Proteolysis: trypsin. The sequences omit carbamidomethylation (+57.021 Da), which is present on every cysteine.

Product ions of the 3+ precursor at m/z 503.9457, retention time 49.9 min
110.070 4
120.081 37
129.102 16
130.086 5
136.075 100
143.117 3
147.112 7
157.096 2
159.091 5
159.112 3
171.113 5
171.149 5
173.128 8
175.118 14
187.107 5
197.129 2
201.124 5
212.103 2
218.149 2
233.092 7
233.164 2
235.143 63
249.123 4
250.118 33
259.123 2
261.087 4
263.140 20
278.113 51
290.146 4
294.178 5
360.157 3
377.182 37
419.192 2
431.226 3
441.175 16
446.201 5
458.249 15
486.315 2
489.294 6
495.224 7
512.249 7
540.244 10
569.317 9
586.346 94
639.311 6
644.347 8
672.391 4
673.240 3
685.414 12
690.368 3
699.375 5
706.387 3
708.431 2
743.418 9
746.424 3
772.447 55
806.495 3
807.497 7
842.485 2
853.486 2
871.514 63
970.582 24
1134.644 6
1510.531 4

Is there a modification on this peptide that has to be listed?
No reportable modification.

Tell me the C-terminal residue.
Lysine (K)

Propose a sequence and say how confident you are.
VYNYVVSVPWRK - 0.99

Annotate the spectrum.
y1-H2O 129.102, y1-NH3 130.086, imm. Y 136.075, y1 147.112, imm. W 159.091, internal VS-CO 159.112, internal VS 187.107, internal VP 197.129, a2 235.143, internal YN-CO 250.118, b2 263.140, internal YN 278.113, b3-NH3 360.157, b3 377.182, internal YNY 441.175, y3 489.294, a4 512.249, b4 540.244, y4-NH3 569.317, y4 586.346, b5 639.311, y5 685.414, y6 772.447, y7 871.514, y8 970.582

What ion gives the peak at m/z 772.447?
At m/z 772.447: y6, corresponding to the last 6 residues (SVPWRK), charge 1+.

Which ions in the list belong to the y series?
y1, y3, y4, y5, y6, y7 and y8.

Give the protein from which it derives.
Sulfite oxidase (SMACR_01132, A0A8S8ZS52), residues 253 to 264.